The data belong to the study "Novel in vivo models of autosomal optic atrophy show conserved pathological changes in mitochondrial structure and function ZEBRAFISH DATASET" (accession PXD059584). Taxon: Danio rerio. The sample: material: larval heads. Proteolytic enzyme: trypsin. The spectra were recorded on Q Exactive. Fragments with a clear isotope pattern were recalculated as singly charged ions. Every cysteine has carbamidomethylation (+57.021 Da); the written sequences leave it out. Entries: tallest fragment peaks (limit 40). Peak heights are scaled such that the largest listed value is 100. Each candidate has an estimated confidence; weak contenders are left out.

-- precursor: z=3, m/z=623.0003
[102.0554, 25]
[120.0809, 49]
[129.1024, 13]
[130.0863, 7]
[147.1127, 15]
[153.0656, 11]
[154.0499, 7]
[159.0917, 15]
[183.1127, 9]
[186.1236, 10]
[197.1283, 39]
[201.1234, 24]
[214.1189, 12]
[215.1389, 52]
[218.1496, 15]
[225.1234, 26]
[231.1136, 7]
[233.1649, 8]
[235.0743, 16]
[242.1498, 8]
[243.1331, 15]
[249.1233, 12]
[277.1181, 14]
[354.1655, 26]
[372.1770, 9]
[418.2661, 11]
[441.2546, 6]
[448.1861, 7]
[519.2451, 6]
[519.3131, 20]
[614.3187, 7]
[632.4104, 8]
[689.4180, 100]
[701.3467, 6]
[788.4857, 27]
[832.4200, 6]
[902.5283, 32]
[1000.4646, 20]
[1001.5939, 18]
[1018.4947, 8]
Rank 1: ELEFLSM[Oxidation]VNVGLTSLAK, confident
Calculated monoisotopic mass: 1865.9809 Da
Mass error: -1.0 ppm
Bond coverage: 11 of 16
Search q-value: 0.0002
Protein: Acidic leucine-rich nuclear phosphoprotein 32 family member E (anp32e, Q6NUW5)
Residues: 43-59
Organism: Danio rerio
Precursor neutral mass: 1865.979 Da
Peak identities: 689.4180 = y7 | 215.1389 = a2 | 120.0809 = Imm-F | 902.5283 = y9 | 788.4857 = y8 | 225.1234 = b2-H2O | 354.1655 = b3-H2O | 102.0554 = a1 | 201.1234 = y2-NH3 | 519.3131 = y5 | 1001.5939 = y10 | 235.0743 = internal SM[Oxidation] | 243.1331 = b2 | 218.1496 = y2 | 147.1127 = y1 | 277.1181 = internal EF | 129.1024 = y1-H2O | 214.1189 = internal VN | 249.1233 = internal EF-CO | 418.2661 = y4 | 186.1236 = internal VN-CO | 372.1770 = b3 | 614.3187 = b5-H2O | 448.1861 = internal SM[Oxidation]VN | 130.0863 = y1-NH3 | 701.3467 = b6-H2O | 519.2451 = b4